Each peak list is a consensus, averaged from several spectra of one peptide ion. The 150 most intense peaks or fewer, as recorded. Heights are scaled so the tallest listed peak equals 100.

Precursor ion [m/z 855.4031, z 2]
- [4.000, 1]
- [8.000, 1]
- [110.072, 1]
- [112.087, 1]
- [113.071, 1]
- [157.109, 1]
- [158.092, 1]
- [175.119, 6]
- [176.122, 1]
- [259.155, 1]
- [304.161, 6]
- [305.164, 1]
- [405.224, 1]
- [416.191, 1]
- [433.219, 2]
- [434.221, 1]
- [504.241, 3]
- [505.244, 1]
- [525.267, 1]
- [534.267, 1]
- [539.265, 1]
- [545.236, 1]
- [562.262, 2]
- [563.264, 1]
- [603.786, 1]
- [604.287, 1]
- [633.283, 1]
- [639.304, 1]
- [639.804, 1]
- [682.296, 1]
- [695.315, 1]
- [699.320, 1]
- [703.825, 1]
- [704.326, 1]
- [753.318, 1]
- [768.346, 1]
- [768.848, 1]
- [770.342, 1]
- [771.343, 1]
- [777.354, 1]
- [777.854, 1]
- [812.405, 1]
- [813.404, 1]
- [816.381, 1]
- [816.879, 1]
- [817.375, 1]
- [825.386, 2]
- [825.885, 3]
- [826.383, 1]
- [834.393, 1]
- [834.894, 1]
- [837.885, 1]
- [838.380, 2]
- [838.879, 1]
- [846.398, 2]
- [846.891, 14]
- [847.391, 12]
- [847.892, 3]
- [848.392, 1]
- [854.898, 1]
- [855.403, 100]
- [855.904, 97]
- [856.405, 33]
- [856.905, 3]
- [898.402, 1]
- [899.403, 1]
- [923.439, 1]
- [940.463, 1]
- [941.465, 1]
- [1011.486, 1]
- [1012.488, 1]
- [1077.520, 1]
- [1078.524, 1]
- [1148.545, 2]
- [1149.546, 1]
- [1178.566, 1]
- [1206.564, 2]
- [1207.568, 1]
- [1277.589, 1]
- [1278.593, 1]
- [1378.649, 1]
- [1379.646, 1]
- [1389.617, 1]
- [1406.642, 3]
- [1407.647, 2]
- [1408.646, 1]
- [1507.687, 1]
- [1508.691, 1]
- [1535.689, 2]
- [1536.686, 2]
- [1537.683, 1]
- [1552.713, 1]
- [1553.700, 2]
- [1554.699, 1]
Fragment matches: 855.403 is prec++, 855.904 is prec++ iso1, 856.405 is prec++ iso2, 846.891 is prec-NH3++, 847.391 is prec-NH3++ iso1, 304.161 is y2, 175.119 is y1, 847.892 is prec-NH3++ iso2, 856.905 is prec++ iso3, 1406.642 is b11, 504.241 is y4, 1148.545 is y9, 562.262 is b4, 1407.647 is b11 iso1, 1535.689 is b12, 846.398 is prec-H2O++, 1553.700 is y12, 1206.564 is b9, 1536.686 is b12 iso1, 433.219 is b3, 940.463 is b7, 157.109 is y1-H2O, 1149.546 is y9 iso1, 1554.699 is y12 iso1, 603.786 is b9++, 777.354 is y12++, 703.825 is b11++, 1207.568 is b9 iso1, 768.346 is b12++, 770.342 is y6, 639.304 is b10++, 1011.486 is y8, 768.848 is b12++ iso1, 112.087 is Imm-R-NH3, 777.854 is y12++ iso1, 898.402 is y7, 812.405 is b6, 704.326 is b11++ iso1, 1077.520 is b8, 110.072 is Imm-H, 1408.646 is b11 iso2, 699.320 is b5, 604.287 is b9++ iso1, 305.164 is y2 iso1, 1378.649 is a11, 563.264 is b4 iso1, 639.804 is b10++ iso1, 1537.683 is b12 iso2, 505.244 is y4 iso1, 941.465 is b7 iso1, 633.283 is y5, 1507.687 is a12, 534.267 is a4, 848.392 is prec-NH3++ iso3, 1508.691 is a12 iso1, 1389.617 is b11-NH3, 545.236 is b4-NH3, 539.265 is b8++, 1379.646 is a11 iso1, 1178.566 is a9, 1078.524 is b8 iso1, 1012.488 is y8 iso1, 158.092 is y1-NH3, 923.439 is b7-NH3, 813.404 is b6 iso1, 753.318 is y6-NH3, 682.296 is b5-NH3, 771.343 is y6 iso1, 176.122 is y1 iso1, 405.224 is a3, 899.403 is y7 iso1, 695.315 is b11-NH3++, 434.221 is b3 iso1, 416.191 is b3-NH3
Peptide call: RFEEHLQHEAEER
P(correct): 99%
PTMs: none; Molecular formula: C72H108N24O25; Intensity explained: 95%; Residues whose order the peaks leave open: F2-E3

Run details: Sample source (organism): Escherichia coli. The peptide ions were fragmented by HCD.